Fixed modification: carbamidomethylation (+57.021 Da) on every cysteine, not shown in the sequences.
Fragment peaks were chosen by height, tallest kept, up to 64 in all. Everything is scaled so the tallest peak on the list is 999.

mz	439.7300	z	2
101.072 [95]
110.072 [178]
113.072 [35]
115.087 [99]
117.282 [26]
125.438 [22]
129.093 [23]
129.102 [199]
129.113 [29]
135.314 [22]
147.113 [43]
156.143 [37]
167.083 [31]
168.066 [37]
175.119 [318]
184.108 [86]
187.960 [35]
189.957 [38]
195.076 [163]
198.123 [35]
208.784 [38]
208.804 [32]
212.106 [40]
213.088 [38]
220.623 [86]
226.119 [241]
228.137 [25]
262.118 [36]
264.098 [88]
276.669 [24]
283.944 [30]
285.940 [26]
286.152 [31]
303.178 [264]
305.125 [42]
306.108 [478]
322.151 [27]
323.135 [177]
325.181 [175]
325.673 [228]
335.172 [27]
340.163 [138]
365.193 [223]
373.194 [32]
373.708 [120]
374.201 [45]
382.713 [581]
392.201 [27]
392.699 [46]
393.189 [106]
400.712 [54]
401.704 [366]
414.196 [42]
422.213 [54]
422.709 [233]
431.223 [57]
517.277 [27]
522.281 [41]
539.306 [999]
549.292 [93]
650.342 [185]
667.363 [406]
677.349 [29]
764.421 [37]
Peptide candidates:
  NPQVHQR	0.90
Modifications: none
Calculated mass: 877.4518 Da
Precursor mass error: -7.3 ppm
Backbone bonds with an ion: 5 of 6
Measured neutral mass: 877.445 Da
Order taken from the database: V4-H5
Assignments: imm(Q) = 101.072, imm(H) = 110.072, imm(R) = 129.113, y1 = 175.119, a2 = 184.108, b2-NH3 = 195.076, internal PQ-CO = 198.123, b2 = 212.106, internal PQ = 226.119, internal QV = 228.137, y2-NH3 = 286.152, y2 = 303.178, b3-H2O = 322.151, b3-NH3 = 323.135, y5-NH3++ = 325.673, b3 = 340.163, internal QVH = 365.193, y6-NH3++ = 374.201, y6++ = 382.713, precursor-NH3++ = 431.223, y4-NH3 = 522.281, y4 = 539.306, y5-NH3 = 650.342, y5 = 667.363, y6 = 764.421

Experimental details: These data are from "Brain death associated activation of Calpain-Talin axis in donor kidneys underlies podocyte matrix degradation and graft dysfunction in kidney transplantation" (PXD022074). Organism of origin: Homo sapiens. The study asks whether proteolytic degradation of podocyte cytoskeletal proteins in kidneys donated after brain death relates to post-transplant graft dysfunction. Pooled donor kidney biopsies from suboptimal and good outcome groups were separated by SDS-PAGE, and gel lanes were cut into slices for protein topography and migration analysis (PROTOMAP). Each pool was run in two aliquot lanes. Proteins were cut into peptides with trypsin. The instrument was Q Exactive HF.